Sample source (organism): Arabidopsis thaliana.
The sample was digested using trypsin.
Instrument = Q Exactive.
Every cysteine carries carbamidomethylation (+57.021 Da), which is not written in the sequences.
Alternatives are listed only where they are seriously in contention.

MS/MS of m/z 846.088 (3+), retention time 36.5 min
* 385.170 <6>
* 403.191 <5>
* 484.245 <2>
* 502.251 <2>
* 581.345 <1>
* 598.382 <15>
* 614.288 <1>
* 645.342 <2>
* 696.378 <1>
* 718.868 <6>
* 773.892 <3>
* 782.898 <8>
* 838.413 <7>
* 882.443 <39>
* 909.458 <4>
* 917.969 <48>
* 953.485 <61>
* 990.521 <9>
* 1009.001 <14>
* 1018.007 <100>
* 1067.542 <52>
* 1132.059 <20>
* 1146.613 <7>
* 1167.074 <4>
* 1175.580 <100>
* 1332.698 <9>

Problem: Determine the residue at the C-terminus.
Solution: Arginine (R)

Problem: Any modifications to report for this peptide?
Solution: No.

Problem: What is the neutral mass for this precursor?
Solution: Neutral mass = 3 × (m/z − 1.00728) = 2535.242 Da.

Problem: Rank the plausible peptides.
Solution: SVSEVEAAAQQFNGYELDGRPLR
Certainty: 99%

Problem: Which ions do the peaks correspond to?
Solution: {"b4-H2O": 385.170, "b5-H2O": 484.245, "b5": 502.251, "y5-NH3": 581.345, "y5": 598.382, "y11^2+": 645.342, "y6-NH3": 696.378, "y12^2+": 718.868, "y13-H2O^2+": 773.892, "y13^2+": 782.898, "y14-NH3^2+": 838.413, "y15^2+": 882.443, "y16-NH3^2+": 909.458, "y16^2+": 917.969, "y17^2+": 953.485, "y18-H2O^2+": 1009.001, "y18^2+": 1018.007, "y19^2+": 1067.542, "y20^2+": 1132.059, "y21-NH3^2+": 1167.074, "y21^2+": 1175.580}

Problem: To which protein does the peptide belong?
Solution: RNA-binding protein CP29B, chloroplastic (CP29B, Q9ZUU4), residues 141 to 163 (not unique: other genes encoding it, 2).

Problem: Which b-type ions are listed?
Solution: b5.